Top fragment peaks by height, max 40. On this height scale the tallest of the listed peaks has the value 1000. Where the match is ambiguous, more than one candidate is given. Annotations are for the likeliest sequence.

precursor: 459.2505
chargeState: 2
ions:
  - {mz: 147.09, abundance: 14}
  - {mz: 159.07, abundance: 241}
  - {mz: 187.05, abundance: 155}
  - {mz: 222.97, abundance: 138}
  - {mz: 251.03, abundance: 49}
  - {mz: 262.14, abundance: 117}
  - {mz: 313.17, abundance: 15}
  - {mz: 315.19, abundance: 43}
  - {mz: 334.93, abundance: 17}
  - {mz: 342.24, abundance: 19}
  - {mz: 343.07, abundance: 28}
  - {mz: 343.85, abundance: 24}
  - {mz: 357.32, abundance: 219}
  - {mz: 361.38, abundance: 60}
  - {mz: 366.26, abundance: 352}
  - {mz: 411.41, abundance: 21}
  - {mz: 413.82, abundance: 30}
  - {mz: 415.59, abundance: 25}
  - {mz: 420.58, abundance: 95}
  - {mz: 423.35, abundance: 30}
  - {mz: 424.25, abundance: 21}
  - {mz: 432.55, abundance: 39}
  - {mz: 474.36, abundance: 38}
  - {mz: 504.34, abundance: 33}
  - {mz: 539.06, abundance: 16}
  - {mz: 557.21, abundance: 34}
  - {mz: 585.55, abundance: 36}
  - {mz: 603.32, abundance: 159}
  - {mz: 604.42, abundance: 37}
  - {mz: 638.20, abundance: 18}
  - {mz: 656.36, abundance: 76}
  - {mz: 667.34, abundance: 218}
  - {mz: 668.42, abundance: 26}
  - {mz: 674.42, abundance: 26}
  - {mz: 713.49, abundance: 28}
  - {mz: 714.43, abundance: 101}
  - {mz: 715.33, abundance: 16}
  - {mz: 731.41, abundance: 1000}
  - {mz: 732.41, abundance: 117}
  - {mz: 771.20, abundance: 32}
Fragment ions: y(1) at 147.09, a(2) at 159.07, b(2) at 187.05, y(2) at 262.14, b(3) at 315.19, y(6)-H2O^2+ at 357.32, y(6)^2+ at 366.26, y(4) at 474.36, b(5) at 557.21, y(5) at 603.32, y(5) 13C at 604.42, b(6) at 656.36, y(6)-H2O at 713.49, y(6)-NH3 at 714.43, y(6)-NH3 13C at 715.33, y(6) at 731.41, y(6) 13C at 732.41
Interpretation: SVQELVDK
ID confidence: 0.99
Error: -0.1 ppm
Intensity explained: 73%
Bond coverage: 6 of 7
Protein: Heme-based aerotactic transducer HemAT (hemAT, O07621)
Residues: 219-226
Organism: Bacillus subtilis
Measured neutral mass: 916.486 Da
Order not fixed by the main ion series: S1-V2

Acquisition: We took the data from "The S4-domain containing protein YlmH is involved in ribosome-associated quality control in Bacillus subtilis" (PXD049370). organism=Bacillus subtilis subsp. subtilis str. 168. Sample conditions: strain: 168; material: cells; medium: LB; extract: anti-FLAG affinity pull-down, in-gel tryptic digest. Protein digestion was performed with trypsin. Instrument of acquisition: Q Exactive Plus. The fragment scans are low resolution (about ±0.5 m/z).